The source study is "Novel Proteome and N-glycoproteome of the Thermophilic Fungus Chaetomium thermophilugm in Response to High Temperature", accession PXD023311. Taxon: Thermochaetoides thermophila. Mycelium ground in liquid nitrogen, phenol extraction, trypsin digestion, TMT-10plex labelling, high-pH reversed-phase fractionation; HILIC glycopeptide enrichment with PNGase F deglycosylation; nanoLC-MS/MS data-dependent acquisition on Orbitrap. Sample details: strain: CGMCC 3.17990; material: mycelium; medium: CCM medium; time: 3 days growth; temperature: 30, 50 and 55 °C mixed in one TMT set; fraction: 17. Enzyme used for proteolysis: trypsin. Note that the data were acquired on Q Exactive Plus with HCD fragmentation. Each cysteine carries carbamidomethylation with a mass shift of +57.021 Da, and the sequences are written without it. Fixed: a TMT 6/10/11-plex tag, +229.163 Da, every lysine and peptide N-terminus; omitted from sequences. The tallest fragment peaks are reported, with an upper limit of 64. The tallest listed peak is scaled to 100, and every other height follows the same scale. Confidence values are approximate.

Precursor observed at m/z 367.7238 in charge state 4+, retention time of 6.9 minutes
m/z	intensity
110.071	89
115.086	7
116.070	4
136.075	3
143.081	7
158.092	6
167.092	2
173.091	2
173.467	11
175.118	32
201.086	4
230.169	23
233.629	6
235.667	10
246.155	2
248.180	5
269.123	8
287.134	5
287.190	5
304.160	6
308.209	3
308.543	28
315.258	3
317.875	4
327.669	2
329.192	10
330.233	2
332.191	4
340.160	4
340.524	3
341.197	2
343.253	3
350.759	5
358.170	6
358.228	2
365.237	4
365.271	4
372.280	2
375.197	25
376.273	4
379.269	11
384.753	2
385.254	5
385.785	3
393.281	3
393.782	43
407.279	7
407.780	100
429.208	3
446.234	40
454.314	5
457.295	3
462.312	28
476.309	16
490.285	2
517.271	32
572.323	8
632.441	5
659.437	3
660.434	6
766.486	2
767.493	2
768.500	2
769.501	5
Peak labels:
H immonium 110.071
int AA-CO 115.086
int AA 143.081
y1-NH3 158.092
int AE-CO 173.091
y1 175.118
int AE 201.086
tag ion 230.169
y2-NH3 287.134
y2 304.160
a1 315.258
b5 3+ 317.875
y6 2+ 327.669
b1 343.253
b2 2+ 350.759
y3-NH3 358.170
b7 3+ 365.237
y3 375.197
b3 2+ 379.269
b4 2+ 407.780
y4-NH3 429.208
y4 446.234
b5 2+ 476.309
y5 517.271
Candidate: IKGGHAAAER, almost certain, 99%
Modifications: only the fixed ones
Formula: C58[13C]8H112N18[15N]2O17
Matched intensity: 63%
Bonds covered: 9 of 9
Protein: cystathionine gamma-lyase (CTHT_0061090, G0SF78)
Precursor neutral mass: 1466.866 Da